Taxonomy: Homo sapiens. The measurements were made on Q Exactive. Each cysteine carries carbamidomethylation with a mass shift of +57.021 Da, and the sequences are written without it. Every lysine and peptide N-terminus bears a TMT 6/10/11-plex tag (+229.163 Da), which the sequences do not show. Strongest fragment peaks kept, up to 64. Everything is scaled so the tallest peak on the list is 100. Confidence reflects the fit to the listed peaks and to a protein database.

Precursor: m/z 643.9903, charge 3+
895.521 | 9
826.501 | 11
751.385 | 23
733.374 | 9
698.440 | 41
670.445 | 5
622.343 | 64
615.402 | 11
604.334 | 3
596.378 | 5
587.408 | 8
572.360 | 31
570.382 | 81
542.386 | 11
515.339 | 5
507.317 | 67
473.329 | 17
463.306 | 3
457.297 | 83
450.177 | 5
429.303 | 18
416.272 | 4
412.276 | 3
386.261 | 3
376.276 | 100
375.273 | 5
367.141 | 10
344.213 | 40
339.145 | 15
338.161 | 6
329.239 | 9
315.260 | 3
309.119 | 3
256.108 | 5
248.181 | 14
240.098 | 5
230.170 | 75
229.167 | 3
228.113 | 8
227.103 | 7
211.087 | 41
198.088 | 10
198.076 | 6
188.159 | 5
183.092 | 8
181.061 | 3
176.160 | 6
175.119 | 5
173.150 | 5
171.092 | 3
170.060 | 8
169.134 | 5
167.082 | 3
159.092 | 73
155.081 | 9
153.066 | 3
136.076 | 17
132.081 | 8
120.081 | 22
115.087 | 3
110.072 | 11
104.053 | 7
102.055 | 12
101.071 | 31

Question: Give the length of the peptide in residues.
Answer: Length: 11 residues.

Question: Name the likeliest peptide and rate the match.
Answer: NLLQQS(ph)WEDMK
Estimated probability: 99%

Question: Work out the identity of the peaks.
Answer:
376.276  y1+
507.317  y2+
622.343  y3+
751.385  y4+
344.213  b1+
457.297  b2+
570.382  b3+
698.440  b4+
826.501  b5+
604.334  y3-H2O+
733.374  y4-H2O+
895.521  b6-H3PO4+
429.303  a2+
542.386  a3+
670.445  a4+
101.071  immonium Q
102.055  immonium E
104.053  immonium M
159.092  immonium W
230.170  intact tag

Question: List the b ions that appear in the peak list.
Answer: b1, b2, b3, b4 and b5.